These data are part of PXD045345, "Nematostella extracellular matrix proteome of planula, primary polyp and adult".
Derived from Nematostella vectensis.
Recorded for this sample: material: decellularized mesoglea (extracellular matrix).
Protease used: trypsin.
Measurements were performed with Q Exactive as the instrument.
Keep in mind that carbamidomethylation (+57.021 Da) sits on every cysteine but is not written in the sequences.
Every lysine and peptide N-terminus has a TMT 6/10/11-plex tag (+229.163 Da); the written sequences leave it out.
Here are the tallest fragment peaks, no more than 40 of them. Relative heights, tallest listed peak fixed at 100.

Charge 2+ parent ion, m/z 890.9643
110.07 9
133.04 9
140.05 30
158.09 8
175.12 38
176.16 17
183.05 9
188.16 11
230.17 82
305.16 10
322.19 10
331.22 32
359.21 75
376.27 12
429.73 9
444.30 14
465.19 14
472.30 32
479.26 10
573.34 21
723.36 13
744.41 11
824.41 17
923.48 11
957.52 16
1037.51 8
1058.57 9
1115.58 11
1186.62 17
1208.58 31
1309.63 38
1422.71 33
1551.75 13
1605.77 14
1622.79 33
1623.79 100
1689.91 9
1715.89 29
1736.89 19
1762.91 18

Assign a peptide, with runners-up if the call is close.
ELTGNNVTGALCFR, 0.99

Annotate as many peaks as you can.
230.17: cleaved tag
359.21: b1
1309.63: y12
175.12: y1
1422.71: y13
472.30: b2
331.22: a1
1208.58: y11
573.34: b3
1186.62: b10
824.41: y7
957.52: b7
465.19: y3-NH3
444.30: a2
723.36: y6
923.48: y8
1115.58: b9
744.41: b5
305.16: y2-NH3
322.19: y2
133.04: imm C(cam)
1058.57: b8
1037.51: y9
158.09: y1-NH3

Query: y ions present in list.
y1, y2, y6, y7, y8, y9, y11, y12 and y13.

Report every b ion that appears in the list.
b1, b2, b3, b5, b7, b8, b9 and b10.

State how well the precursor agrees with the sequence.
The calculated value is m/z 890.9643, and the resulting error is 0.0 ppm.

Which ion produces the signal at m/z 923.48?
m/z 923.48: y8, the last 8 residues (VTGALCFR), charge 1+.